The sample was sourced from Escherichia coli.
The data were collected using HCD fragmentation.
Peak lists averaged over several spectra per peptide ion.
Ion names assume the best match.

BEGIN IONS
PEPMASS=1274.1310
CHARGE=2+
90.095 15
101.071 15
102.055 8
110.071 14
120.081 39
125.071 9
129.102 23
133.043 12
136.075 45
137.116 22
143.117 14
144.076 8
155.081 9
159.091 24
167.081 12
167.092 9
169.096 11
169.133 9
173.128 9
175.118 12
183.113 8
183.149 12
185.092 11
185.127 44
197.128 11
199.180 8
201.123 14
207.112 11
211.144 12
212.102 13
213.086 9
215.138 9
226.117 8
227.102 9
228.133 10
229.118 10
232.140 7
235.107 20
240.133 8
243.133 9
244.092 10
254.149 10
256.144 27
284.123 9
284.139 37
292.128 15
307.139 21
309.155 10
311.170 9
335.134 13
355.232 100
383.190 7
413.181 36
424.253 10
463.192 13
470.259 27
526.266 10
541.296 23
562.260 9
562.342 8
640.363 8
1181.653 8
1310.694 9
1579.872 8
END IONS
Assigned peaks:
mz,ion
175.118,y1
235.107,b2
292.128,b3
207.112,a2
101.071,Q immonium
102.055,E immonium
133.043,C(cam) immonium
136.075,Y immonium
159.091,W immonium
Peptide call: YAGC[Carbamidomethyl]PWELGLVETQQ[Deamidated]ALVAN[Deamidated]GLR [outside chance, 25%] or YAGC[Carbamidomethyl]PWELGLVETQ[Deamidated]QALVAN[Deamidated]GLR [outside chance, 25%] or YAGC[Carbamidomethyl]PWELGLVETQ[Deamidated]Q[Deamidated]ALVANGLR [outside chance, 5%] or none of these [uncertain, 45%]